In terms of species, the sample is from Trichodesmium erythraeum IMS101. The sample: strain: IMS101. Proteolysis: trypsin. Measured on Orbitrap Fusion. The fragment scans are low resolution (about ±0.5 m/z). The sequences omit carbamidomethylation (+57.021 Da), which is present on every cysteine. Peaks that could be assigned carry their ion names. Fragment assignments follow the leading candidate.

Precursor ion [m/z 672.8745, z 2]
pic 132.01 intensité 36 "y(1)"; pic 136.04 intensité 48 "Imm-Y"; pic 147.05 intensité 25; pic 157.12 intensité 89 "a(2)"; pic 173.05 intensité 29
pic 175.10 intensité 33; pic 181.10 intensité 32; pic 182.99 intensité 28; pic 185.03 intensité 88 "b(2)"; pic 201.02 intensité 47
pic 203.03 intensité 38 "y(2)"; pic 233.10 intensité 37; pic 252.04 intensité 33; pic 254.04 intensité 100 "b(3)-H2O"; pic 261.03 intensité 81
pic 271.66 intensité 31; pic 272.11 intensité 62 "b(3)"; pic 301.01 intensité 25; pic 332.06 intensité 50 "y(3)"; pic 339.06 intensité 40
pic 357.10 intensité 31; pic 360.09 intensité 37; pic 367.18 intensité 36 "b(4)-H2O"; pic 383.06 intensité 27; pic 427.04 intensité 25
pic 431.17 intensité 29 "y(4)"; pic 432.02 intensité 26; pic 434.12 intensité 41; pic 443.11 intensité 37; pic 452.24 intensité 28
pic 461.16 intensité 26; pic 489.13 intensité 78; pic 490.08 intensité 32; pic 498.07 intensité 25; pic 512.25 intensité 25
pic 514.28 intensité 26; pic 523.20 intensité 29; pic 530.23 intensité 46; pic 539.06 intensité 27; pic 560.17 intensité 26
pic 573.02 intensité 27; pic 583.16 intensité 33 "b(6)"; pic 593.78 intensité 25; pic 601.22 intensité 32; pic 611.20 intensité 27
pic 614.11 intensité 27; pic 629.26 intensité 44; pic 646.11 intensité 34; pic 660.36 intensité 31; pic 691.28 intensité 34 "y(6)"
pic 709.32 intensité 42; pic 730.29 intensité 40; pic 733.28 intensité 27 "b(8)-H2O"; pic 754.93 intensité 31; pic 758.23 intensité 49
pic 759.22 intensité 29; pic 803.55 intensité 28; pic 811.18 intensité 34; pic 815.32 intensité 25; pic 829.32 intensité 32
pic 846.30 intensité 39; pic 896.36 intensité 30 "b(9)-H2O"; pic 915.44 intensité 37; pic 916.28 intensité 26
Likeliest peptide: ALSLPTAPYVEAL
Posterior probability: 99%
Lower-ranked matches: none
PTMs: none; Precursor mass error: +0.6 ppm; Share of listed intensity explained: 29%; Cleavages seen: 8 of 12; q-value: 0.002; Source protein: Phycobilisome protein (Tery_0996, Q117F0)